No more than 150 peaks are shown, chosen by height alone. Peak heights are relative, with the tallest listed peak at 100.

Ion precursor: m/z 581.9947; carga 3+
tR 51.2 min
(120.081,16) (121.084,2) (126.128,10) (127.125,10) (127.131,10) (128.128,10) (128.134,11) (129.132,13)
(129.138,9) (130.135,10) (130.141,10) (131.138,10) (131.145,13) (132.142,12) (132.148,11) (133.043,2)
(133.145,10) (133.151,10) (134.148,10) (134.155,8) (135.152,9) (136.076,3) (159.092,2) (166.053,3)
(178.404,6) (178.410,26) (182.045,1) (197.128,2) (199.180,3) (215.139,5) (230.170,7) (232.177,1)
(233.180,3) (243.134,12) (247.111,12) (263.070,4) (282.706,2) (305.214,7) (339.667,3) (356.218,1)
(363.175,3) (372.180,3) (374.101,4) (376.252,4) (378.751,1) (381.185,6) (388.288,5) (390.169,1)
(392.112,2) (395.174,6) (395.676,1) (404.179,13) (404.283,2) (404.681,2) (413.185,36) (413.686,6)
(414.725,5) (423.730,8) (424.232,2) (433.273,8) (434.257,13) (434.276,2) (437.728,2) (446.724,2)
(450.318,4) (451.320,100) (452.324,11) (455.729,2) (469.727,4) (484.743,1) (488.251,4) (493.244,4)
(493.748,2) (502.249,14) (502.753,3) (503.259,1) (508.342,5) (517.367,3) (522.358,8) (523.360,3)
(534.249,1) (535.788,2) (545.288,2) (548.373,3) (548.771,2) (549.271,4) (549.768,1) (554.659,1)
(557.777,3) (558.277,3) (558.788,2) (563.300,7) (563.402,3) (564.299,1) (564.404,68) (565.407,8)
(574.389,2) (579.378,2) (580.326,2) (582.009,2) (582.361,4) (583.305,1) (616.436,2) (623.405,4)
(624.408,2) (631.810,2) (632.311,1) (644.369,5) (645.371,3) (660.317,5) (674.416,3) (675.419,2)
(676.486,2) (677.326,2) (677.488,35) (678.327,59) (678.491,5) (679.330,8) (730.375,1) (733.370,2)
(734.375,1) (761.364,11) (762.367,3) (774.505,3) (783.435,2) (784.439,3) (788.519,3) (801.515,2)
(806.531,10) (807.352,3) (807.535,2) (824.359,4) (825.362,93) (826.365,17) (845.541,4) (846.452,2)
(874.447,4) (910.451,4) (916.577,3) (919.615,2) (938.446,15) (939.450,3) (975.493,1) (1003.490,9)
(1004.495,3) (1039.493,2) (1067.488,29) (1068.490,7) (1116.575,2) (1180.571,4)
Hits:
1. [TMTpro]-EEDM[Oxidation]LELLK[TMTpro], high
Mods: a TMTpro tag on the N-terminus, oxidation on M4 and a TMTpro tag on K9 | Chemical formula: C64[13C]14H132N12[15N]4O25S | Error: +0.1 ppm | Bond coverage: 8 of 8 | Order not shown by the fragments: none
Explained peaks:
ion	m/z
y1	451.32
b4	825.36
y2	564.40
b3	678.33
y3	677.49
b6	1067.49
b4 13C	826.37
b5	938.45
b1	434.26
tag reporter	129.13
tag reporter	131.15
int. LE	243.13
tag reporter	132.14
tag reporter	132.15
y1 13C	452.32
b4-CH4SO	761.36
tag reporter	128.13
tag reporter	128.13
tag reporter	133.15
tag reporter	133.15
tag reporter	130.14
tag reporter	131.14
tag reporter	130.14
y4	806.53
tag reporter	126.13
tag reporter	127.13
tag reporter	134.15
tag reporter	127.13
tag reporter	129.14
b6-CH4SO	1003.49
tag reporter	135.15
y2 13C	565.41
tag reporter	134.16
b3 13C	679.33
b2	563.30
tag ion	305.21
b6 13C	1068.49
int. LE-CO	215.14
y3 13C	678.49
b3-H2O	660.32
b7	1180.57
b5-CH4SO	874.45
int. EDM[Oxidation]-H2O	374.10
a5	910.45
int. DM[Oxidation]	263.07
y4-H2O	788.52
b5 13C	939.45
b4-H2O	807.35
b6-CH4SO 13C	1004.50
b4-CH4SO 13C	762.37
y4 13C	807.54
b2-H2O	545.29
y2++	282.71
y5	919.62
b7-CH4SO	1116.58
a6	1039.49
int. EDM[Oxidation]	392.11
b2 13C	564.30
int. LEL	356.22
int. M[Oxidation]LE	390.17

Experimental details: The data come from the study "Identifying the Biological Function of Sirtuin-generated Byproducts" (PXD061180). Species: Homo sapiens. Sample conditions: strain: HCT116; material: cell lysate; extract: soluble fraction after 48-58 °C heat gradient; multiplexed treatments: water control, O-acetyl-ADP-ribose, ADP-ribose, nicotinamide, NAD, AMP (1 mM each). The sample was digested using trypsin. Peptides were fragmented with HCD and the spectra were recorded on Orbitrap Fusion Lumos.